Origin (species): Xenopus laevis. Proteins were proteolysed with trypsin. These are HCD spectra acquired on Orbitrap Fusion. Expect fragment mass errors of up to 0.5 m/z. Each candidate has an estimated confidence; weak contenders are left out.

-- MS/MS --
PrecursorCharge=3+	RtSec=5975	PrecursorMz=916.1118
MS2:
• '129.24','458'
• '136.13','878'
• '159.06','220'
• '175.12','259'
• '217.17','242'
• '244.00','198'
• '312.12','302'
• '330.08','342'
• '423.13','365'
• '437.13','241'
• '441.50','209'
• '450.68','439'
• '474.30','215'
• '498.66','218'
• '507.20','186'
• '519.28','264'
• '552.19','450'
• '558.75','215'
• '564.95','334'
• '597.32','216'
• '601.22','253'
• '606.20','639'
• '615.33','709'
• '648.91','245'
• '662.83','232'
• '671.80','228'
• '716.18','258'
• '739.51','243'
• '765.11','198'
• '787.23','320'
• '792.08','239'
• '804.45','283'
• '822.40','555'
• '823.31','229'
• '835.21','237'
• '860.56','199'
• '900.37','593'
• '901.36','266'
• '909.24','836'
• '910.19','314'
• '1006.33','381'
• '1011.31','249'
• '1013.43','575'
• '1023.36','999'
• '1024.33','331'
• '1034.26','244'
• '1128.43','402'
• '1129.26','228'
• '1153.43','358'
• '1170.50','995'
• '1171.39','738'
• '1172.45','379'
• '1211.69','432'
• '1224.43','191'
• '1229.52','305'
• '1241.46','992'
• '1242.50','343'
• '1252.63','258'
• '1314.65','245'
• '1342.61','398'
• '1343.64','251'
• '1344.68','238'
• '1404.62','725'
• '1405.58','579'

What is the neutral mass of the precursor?
The expression (m/z − 1.00728) × 3 evaluates to 2745.314 Da.

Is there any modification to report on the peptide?
No modification to report.

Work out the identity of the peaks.
136.13 imm. Y, 159.06 imm. W, 175.12 y1, 423.13 y3, 450.68 b7++, 507.20 b8++, 552.19 y4, 564.95 b9++, 601.22 b5, 615.33 b10++, 662.83 b11-H2O++, 671.80 b11++, 787.23 b6, 822.40 y7, 823.31 y7 iso1, 900.37 b7, 901.36 b7 iso1, 909.24 y8, 910.19 y8 iso1, 1013.43 b8, 1023.36 y9, 1024.33 y9 iso1, 1128.43 b9, 1129.26 b9 iso1, 1153.43 b20-H2O++ or y10-NH3, 1170.50 y10, 1171.39 y10 iso1, 1229.52 b10, 1241.46 y11, 1242.50 y11 iso1, 1342.61 b11, 1343.64 b11 iso1, 1404.62 y12, 1405.58 y12 iso1

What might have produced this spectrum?
NSDRQWLIDTLYAFNSGNVETFR
Conf.: 0.99

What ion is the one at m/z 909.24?
The peak at m/z 909.24 is the ion y8, which here means the last 8 residues (SGNVETFR), charge 1+.

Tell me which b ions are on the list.
b5, b6, b7, b8, b9, b10 and b11.

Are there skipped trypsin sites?
Total missed: 1 (after R4).

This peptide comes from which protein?
26S proteasome non-ATPase regulatory subunit 13 (psmd13.S, Q66IX2), residues 229 to 251; it is shared, with other genes numbering 1.